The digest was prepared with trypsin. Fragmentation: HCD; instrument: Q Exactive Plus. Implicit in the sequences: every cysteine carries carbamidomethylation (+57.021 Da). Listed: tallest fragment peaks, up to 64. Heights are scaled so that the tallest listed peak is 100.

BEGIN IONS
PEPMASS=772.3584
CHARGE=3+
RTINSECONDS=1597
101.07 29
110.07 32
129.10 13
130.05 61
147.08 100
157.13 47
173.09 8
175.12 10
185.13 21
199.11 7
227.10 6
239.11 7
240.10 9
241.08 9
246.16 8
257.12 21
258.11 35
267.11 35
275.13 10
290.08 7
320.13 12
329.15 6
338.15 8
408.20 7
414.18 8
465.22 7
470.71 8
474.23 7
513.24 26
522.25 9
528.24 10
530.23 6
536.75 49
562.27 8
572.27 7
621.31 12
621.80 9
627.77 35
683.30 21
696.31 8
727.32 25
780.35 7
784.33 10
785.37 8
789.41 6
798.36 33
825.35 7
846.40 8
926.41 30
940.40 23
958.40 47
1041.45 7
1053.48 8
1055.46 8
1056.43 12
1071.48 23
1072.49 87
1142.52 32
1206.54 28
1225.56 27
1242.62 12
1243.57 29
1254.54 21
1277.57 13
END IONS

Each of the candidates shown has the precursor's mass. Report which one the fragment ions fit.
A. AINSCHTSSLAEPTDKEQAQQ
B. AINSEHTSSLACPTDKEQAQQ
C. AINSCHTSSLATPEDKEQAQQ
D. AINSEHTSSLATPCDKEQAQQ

C

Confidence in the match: 99%
Interpreted peaks: y1+ at 147.08; y2+ at 275.13; y4+ at 474.23; y7+ at 846.40; y9+ at 1072.49; y9++ at 536.75; b2+ at 185.13; b6+ at 683.30; b7+ at 784.33; b9+ at 958.40; b10+ at 1071.48; b11+ at 1142.52; b12+ at 1243.57; y1-NH3+ at 130.05; y2-H2O+ at 257.12; y2-NH3+ at 258.11; y3-NH3+ at 329.15; y9-NH3+ at 1055.46; y9-NH3++ at 528.24; b9-H2O+ at 940.40; b9-H2O++ at 470.71; b10-H2O+ at 1053.48; b12-H2O+ at 1225.56; a2+ at 157.13; internal AT at 173.09; internal TP at 199.11; internal PE at 227.10; internal HT at 239.11; internal PEDKEQ at 727.32; immonium Q at 101.07; immonium H at 110.07